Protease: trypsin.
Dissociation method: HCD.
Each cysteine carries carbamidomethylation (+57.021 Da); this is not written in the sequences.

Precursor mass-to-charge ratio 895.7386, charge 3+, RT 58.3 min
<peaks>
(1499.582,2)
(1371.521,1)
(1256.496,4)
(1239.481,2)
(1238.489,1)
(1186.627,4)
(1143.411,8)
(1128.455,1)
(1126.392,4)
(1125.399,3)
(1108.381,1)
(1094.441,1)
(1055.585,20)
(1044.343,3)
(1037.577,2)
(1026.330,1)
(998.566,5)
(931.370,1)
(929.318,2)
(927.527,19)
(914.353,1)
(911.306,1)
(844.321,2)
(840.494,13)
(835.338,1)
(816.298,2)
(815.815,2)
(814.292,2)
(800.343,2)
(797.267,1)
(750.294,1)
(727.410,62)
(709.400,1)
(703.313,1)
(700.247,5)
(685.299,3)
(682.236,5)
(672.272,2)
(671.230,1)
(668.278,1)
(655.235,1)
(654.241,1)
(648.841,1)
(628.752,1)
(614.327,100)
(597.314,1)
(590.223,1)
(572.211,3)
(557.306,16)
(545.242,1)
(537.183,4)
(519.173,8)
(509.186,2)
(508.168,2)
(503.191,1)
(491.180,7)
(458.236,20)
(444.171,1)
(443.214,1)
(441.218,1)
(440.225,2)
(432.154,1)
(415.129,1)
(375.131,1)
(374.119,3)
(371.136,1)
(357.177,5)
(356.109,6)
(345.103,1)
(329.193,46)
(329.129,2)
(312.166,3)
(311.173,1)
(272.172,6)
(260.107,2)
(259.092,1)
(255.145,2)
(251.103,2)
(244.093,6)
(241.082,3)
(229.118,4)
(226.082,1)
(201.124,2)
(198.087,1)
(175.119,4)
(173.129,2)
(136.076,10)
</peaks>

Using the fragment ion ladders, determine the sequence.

The precursor sits at m/z 895.7386 with charge 3+, so the neutral mass is 2684.194 Da.

y ladder (C-terminus first), start = water + proton (19.018):
y1 175.119: +156.101 = R
y2 272.172: +97.053 = P
y3 329.193: +57.021 = G
y4 458.236: +129.043 = E
y5 557.306: +99.070 = V
y6 614.327: +57.021 = G
y7 727.410: +113.083 = L/I
y8 840.494: +113.084 = L/I
y9 927.527: +87.033 = S
y10 998.566: +71.039 = A
y11 1055.585: +57.019 = G
y12 1186.627: +131.042 = M
Final y -> MH+: 1498.57 = a gap, left open

Series: b; read from: N-terminus; start: a proton (1.007):
b2 259.092: +258.085 = maybe E + E
b3 374.119: +115.027 = D
b4 537.183: +163.064 = Y
b5 700.247: +163.064 = Y
b6 814.292: +114.045 = N
b7 929.318: +115.026 = D
b8 1044.343: +115.025 = D
b9 1143.411: +99.068 = V
b10 1256.496: +113.085 = L/I
b11 1371.521: +115.025 = D
b12 1499.582: +128.061 = Q

So far the sequence reads {258.085}DYYNDDVLDQMGASLLGVEGPR, with masses in place of the unread parts. Any L could be I.

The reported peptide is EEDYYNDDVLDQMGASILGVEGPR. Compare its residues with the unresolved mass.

258.085: EE, 258.085 by calculation
Whole peptide: calculated 2684.191 Da, measured 2684.194.

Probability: 99%
Fragment annotation: {"175.12": "y1", "272.17": "y2", "329.19": "y3", "458.24": "y4", "557.31": "y5", "614.33": "y6", "727.41": "y7", "840.49": "y8", "927.53": "y9", "998.57": "y10", "1055.59": "y11", "1186.63": "y12", "259.09": "b2", "374.12": "b3", "537.18": "b4", "700.25": "b5", "814.29": "b6", "929.32": "b7", "1044.34": "b8", "1143.41": "b9", "1256.50": "b10", "1371.52": "b11", "1499.58": "b12", "255.15": "y2-NH3", "312.17": "y3-NH3", "440.23": "y4-H2O", "709.40": "y7-H2O", "1037.58": "y11-H2O", "648.84": "y13-H2O++", "241.08": "b2-H2O", "356.11": "b3-H2O", "519.17": "b4-H2O", "682.24": "b5-H2O", "797.27": "b6-NH3", "911.31": "b7-H2O", "1026.33": "b8-H2O", "1125.40": "b9-H2O", "1126.39": "b9-NH3", "1238.49": "b10-H2O", "1239.48": "b10-NH3", "509.19": "a4", "173.13": "internal-SI-CO", "201.12": "internal-SI", "229.12": "internal-LD", "244.09": "internal-DQ", "260.11": "internal-QM", "345.10": "internal-NDD", "357.18": "internal-LDQ", "375.13": "internal-DQM", "432.15": "internal-DQMG", "443.21": "internal-DDVL", "444.17": "internal-NDDV", "508.17": "internal-YNDD", "136.08": "imm Y"}